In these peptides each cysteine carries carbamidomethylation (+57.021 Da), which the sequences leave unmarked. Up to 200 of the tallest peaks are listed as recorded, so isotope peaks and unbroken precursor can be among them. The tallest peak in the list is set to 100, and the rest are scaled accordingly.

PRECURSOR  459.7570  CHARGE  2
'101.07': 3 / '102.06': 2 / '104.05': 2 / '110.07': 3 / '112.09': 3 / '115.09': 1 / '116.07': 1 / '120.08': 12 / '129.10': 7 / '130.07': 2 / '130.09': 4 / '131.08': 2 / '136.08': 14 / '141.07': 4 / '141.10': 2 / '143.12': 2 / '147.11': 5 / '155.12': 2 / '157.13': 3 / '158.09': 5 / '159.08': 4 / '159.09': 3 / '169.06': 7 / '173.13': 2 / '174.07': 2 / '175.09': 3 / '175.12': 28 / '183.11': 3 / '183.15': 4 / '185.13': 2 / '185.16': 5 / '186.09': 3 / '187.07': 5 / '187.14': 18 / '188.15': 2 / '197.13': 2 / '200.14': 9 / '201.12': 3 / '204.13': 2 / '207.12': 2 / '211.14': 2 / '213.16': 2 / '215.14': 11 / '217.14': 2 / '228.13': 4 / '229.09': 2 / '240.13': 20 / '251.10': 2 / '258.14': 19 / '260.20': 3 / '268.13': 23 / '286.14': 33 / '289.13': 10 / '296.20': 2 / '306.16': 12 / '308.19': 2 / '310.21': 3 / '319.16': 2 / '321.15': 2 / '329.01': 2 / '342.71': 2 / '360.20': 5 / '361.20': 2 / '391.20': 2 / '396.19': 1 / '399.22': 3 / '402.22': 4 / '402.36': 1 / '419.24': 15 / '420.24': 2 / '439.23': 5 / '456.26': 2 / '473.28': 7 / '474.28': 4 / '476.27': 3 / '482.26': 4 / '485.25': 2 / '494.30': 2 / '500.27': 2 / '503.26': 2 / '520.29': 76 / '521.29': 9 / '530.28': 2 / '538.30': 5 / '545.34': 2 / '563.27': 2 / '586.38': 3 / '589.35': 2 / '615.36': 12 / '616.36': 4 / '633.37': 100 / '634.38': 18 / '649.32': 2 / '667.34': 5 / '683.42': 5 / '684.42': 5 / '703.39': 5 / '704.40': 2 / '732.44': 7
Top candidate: [Formyl]-GTVLTLMR [70%] or GT[Formyl]VLTLMR [20%]
Source protein: Mitochondrial carnitine/acylcarnitine carrier protein (Slc25a20, Q9Z2Z6); Protein's organism: Mus musculus; Measured neutral mass: 917.499 Da
Labelled peaks (top candidate): y1 175.12 | y2 306.16 | y3 419.24 | y4 520.29 | y5 633.37 | y6 732.44 | b2 187.07 | b3 286.14 | b4 399.22 | b5 500.27 | y1-NH3 158.09 | y2-NH3 289.13 | y3-NH3 402.22 | y4-NH3 503.26 | y5-H2O 615.36 | y5-H2O(2+) 308.19 | b2-H2O 169.06 | b3-H2O 268.13 | b5-H2O 482.26 | a2 159.08 | a3 258.14 | int(TV-CO) 173.13 | int(TV-H2O) 183.11 | int(VL-CO) 185.16 | int(LT-CO) 187.14 | int(LT-H2O) 197.13 | int(TV) 201.12 | int(VL) 213.16 | int(LT) 215.14 | M immonium 104.05 | R-NH3 immonium 112.09 | int(LT-CO) 13C 188.15 | y4 13C 521.29 | y5 13C 634.38

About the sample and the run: Sample from Mus musculus. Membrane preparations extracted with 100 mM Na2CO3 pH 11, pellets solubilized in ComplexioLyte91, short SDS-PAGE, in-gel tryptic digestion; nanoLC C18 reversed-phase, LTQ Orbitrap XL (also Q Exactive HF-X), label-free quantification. Experimental condition: genotype: wild type; material: heart; extract: integral membrane fraction (carbonate-extracted); time: adult. Digestion: trypsin.